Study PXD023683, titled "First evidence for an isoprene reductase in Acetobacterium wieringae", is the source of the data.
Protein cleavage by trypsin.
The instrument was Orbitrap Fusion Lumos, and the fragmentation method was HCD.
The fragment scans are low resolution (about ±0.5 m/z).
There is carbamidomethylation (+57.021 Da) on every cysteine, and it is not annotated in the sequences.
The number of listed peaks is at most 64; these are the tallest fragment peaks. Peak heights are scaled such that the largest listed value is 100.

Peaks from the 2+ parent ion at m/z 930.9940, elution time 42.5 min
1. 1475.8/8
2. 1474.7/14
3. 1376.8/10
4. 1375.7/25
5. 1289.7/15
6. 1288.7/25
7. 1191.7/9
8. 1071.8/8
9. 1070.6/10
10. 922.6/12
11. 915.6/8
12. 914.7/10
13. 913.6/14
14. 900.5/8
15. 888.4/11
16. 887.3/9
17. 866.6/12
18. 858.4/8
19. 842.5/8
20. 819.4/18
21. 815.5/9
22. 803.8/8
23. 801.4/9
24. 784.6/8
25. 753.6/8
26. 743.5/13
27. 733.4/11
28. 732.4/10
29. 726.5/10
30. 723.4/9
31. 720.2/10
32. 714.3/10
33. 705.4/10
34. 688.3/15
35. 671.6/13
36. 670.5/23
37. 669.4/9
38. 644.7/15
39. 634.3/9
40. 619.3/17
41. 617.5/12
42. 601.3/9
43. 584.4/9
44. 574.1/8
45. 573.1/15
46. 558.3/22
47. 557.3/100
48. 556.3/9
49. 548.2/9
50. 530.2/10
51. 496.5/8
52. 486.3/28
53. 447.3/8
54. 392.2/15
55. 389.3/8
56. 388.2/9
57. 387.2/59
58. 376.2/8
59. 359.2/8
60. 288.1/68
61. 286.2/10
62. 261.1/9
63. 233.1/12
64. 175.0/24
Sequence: [Carbamyl]-MIVVSPYDATAIPAIEK
Estimated confidence: 0.90
Modifications: carbamylation on the N-terminus
Formula: C84H137N19O26S
Theoretical neutral mass: 1859.9703 Da
Matched intensity: 55%
Bond coverage: 10 of 16
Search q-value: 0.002
Measured neutral mass: 1859.973 Da
Residues the ladder does not order: Y7-D8, T10-I12, P13-A14, I15-K17
Ion assignments: [(175.0, "b1"), (288.1, "b2"), (359.2, "a3"), (387.2, "b3"), (388.2, "b3 isotope"), (389.3, "y3"), (486.3, "b4"), (557.3, "y5"), (558.3, "y5 isotope"), (670.5, "y6 or b6"), (688.3, "y13++"), (723.4, "y7-H2O"), (815.5, "b7-H2O"), (842.5, "y8"), (913.6, "y9"), (914.7, "y9 isotope"), (1191.7, "y11"), (1288.7, "y12"), (1289.7, "y12 isotope"), (1375.7, "y13"), (1376.8, "y13 isotope"), (1474.7, "y14"), (1475.8, "y14 isotope")]